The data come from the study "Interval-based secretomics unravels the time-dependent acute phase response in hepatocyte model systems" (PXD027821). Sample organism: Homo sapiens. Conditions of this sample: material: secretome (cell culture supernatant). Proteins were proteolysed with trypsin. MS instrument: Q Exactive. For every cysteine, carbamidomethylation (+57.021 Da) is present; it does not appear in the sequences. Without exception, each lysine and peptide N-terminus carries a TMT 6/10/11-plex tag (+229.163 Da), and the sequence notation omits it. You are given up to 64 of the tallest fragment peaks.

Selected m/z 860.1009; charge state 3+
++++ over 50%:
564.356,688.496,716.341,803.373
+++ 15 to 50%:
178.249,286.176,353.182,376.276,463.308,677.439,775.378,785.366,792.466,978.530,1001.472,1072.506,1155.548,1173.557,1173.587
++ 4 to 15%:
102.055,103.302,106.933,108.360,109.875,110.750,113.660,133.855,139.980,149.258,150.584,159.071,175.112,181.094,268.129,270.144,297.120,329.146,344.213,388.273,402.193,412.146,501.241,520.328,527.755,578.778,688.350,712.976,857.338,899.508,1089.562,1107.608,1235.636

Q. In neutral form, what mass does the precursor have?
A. Computed: 2577.281 Da. Method: (m/z − 1.00728) × 3.

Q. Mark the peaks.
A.
376.276: y1
463.308: y2
564.356: y3
677.439: y4
792.466: y5
978.530: y7
1235.636: y9
344.213: b1
716.341: b4
803.373: b5
1001.472: b7
1072.506: b8
1173.557: b9
1089.562: y8-17
785.366: b5-18
1155.548: b9-18
688.350: a4
775.378: a5
270.144: int(PTA)
329.146: int(AEQ)
102.055: Imm-E

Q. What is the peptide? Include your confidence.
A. NNEESPTATVAEQGEDITSK [very strong, 99%]